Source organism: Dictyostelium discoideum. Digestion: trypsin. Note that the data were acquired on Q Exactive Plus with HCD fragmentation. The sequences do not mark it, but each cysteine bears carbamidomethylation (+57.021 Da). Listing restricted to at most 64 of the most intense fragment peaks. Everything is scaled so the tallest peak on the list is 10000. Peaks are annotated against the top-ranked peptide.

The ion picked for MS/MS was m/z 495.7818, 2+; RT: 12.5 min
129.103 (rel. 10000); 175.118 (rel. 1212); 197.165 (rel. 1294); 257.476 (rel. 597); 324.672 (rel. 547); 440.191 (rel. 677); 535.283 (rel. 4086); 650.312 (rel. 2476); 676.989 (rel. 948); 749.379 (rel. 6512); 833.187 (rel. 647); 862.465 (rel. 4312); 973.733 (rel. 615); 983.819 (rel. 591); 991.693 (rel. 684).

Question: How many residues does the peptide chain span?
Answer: 9 residues.

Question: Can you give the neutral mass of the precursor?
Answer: 989.549 Da, from (m/z − 1.00728) × 2.

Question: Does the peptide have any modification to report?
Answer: Negative.

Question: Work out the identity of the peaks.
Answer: 175.118 = y1+ | 535.283 = y5+ | 650.312 = y6+ | 749.379 = y7+ | 862.465 = y8+

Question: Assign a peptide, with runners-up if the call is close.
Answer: KIVDTSTAR (0.99)

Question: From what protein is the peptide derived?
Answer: Ras-related protein Rab-1B (rab1B, P34140), residues 129 to 137.

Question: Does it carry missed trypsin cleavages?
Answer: 1 missed, following K1.

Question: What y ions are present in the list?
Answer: y1, y5, y6, y7 and y8.